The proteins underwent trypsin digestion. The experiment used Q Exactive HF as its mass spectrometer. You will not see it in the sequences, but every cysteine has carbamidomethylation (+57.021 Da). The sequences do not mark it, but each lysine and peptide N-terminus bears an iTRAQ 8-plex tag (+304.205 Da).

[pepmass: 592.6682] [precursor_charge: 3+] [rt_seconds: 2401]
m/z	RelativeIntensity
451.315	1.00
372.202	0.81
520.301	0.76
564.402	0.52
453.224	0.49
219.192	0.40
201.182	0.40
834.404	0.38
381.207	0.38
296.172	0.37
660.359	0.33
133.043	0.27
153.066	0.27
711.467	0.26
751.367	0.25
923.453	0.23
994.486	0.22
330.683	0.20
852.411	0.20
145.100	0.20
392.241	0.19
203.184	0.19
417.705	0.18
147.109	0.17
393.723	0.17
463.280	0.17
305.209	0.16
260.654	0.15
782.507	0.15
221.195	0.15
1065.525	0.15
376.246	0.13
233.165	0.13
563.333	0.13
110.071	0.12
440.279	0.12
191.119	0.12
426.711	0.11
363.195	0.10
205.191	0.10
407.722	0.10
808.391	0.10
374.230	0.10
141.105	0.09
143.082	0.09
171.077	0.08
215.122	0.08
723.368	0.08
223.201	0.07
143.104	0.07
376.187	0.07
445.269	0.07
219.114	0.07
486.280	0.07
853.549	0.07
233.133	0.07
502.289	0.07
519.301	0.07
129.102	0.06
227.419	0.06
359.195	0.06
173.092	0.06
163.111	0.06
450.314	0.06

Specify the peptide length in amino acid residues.
Length: 12 residues.

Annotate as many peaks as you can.
451.32 y1 +K, 564.40 y2 +L, 711.47 y3 +F, 782.51 y4 +A, 853.55 y5 +A, 392.24 b1 +S, 463.28 b2 +A, 520.30 b3 +G, 751.37 b5 +AC, 852.41 b6 +T, 923.45 b7 +A, 994.49 b8 +A, 1065.53 b9 +A, 445.27 b2-H2O, 502.29 b3-H2O, 834.40 b6-H2O, 723.37 a5, 133.04 immonium C(cam), 305.21 intact tag

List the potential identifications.
#1 SAGACTAAAFLK | very high

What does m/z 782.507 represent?
The ion observed at m/z 782.507 is y4. It represents the last 4 residues (AFLK), charge 1+.

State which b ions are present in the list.
b1, b2, b3, b5, b6, b7, b8 and b9.

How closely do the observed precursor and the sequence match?
Theoretical m/z 592.6693; mass error -1.9 ppm.

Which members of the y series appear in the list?
y1, y2, y3, y4 and y5.